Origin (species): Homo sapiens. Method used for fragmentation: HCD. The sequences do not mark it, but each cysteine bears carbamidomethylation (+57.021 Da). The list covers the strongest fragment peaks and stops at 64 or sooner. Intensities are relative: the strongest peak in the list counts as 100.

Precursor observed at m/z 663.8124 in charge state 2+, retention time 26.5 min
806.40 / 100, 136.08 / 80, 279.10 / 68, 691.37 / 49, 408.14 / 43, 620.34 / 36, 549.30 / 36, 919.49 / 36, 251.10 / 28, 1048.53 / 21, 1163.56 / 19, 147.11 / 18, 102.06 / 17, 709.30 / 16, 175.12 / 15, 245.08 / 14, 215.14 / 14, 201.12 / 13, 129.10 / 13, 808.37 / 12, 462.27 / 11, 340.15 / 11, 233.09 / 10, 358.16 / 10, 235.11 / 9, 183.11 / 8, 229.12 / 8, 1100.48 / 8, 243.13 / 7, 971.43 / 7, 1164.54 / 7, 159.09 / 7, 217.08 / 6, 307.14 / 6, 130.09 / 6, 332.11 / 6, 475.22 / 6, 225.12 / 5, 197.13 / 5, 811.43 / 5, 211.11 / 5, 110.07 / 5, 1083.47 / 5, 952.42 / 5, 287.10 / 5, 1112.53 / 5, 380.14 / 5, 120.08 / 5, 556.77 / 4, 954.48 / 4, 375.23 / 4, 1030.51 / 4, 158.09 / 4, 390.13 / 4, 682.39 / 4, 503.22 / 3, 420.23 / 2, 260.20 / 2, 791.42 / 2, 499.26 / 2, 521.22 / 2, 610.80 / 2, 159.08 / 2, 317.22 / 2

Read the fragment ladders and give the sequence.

Precursor neutral mass is 1325.610 Da (m/z 663.8124, charge state 2+).

We read the y series from the C-terminus, starting from water plus a proton (19.018):
y1 175.12: +156.10 = R
y3 375.23: +200.11 = a gap consistent with L/I + S, or T + V
y4 462.27: +87.04 = S
y5 549.30: +87.03 = S
y6 620.34: +71.04 = A
y7 691.37: +71.03 = A
y8 806.40: +115.03 = D
y9 919.49: +113.09 = L/I
y10 1048.53: +129.04 = E
y11 1163.56: +115.03 = D
Interval from the last y ion to the full peptide (MH+): 163.06 = Y

The b ions, taken from the N-terminus, build up from a proton (1.007):
b2 279.10: +278.09 = a gap consistent with D + Y, or F + M, or M + M(+15.99)
b3 408.14: +129.04 = E
b4 521.22: +113.08 = L/I

So far the sequence reads YDELDAASS<200.11>R, with masses in place of the unread parts. Leu and Ile weigh the same, so both are written L.

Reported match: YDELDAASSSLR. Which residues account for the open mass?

SL accounts for the 200.11 gap (calc. 200.116).
The peptide's calculated mass is 1325.610 Da.

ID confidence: 99%
Ions assigned: 175.12 is y1, 375.23 is y3, 462.27 is y4, 549.30 is y5, 620.34 is y6, 691.37 is y7, 806.40 is y8, 919.49 is y9, 1048.53 is y10, 1163.56 is y11, 279.10 is b2, 408.14 is b3, 521.22 is b4, 158.09 is y1-NH3, 1030.51 is y10-H2O, 390.13 is b3-H2O, 503.22 is b4-H2O, 251.10 is a2, 380.14 is a3, 159.08 is internal-AS, 183.11 is internal-SL-H2O, 201.12 is internal-SL, 215.14 is internal-EL-CO, 217.08 is internal-DE-CO, 225.12 is internal-EL-H2O, 243.13 is internal-EL, 245.08 is internal-DE, 102.06 is imm(E), 136.08 is imm(Y)
Probable second peptide in the scan: EVEYVCELCK, 2+, precursor 664.79. Ions: 147.11 is y1, 229.12 is b2, 307.14 is y2, 358.16 is b3, 420.23 is y3, 709.30 is y5, 808.37 is y6, 971.43 is y7, 1100.48 is y8